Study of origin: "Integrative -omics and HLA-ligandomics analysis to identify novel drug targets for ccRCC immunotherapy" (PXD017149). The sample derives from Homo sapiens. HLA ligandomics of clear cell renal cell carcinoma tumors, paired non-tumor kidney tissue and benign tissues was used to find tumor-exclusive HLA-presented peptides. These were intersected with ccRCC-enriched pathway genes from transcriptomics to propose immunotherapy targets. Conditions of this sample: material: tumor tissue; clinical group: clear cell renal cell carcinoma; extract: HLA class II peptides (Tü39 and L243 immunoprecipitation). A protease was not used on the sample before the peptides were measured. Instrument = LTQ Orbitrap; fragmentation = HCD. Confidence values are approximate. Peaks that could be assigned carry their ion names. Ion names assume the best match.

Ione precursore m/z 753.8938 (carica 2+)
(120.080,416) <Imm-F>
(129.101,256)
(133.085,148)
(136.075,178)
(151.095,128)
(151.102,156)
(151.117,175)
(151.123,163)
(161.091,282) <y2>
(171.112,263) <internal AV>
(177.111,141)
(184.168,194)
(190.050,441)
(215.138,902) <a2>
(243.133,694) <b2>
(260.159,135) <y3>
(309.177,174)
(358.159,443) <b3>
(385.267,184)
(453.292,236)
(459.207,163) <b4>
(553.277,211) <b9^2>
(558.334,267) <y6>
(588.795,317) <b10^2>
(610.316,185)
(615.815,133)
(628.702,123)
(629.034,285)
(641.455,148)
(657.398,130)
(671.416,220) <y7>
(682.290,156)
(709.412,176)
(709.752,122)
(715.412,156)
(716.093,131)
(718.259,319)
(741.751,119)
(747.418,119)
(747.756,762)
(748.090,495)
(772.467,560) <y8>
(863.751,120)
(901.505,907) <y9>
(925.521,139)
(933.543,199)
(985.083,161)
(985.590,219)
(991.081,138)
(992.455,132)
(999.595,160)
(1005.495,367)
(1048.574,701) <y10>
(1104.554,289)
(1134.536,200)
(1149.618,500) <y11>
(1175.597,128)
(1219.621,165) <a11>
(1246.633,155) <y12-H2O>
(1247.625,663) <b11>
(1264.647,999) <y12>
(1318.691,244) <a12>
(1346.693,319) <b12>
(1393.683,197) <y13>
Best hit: IEDTFETLRAAVAA (99%)
Elemental formula: C66H107N17O23; Bond coverage: 12 of 13; From protein: Transforming growth factor-beta-induced protein ig-h3 (TGFBI, Q15582); Species: Homo sapiens; Precursor neutral mass: 1505.773 Da